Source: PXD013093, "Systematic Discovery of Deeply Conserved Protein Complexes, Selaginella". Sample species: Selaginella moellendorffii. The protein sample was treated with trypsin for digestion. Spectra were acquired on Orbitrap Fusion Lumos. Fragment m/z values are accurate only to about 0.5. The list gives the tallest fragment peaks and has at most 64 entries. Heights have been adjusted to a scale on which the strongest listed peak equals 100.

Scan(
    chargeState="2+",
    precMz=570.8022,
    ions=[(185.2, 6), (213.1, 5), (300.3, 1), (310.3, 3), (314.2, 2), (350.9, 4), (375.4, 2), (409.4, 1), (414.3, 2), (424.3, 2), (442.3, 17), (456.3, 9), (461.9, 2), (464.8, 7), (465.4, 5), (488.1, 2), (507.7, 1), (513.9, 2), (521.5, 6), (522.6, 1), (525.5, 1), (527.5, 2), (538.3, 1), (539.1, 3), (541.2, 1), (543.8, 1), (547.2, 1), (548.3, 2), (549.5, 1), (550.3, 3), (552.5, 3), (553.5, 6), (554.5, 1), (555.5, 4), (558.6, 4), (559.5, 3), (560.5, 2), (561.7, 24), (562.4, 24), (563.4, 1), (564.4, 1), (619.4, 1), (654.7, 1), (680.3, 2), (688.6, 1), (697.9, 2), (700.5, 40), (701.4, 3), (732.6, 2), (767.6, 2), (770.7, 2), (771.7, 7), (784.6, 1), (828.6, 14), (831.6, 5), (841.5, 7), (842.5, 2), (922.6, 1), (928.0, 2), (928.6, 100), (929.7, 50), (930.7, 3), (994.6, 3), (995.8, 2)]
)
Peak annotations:
213.1	b2
310.3	y2
464.8	y8 2+
521.5	y9 2+
561.7	parent-H2O 2+
732.6	b7
831.6	b8
841.5	y7
842.5	y7 isotope
928.6	y8
929.7	y8 isotope
994.6	b9
Best hit: VISGM(ox)DIVYK (confident)
Mods: oxidation on M5 | Chemical formula: C51H85N11O16S | Calculated mass: 1139.5896 Da | Cleavages seen: 6 of 9 | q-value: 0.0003 | Measured neutral mass: 1139.590 Da | Order taken from the database: G4-I7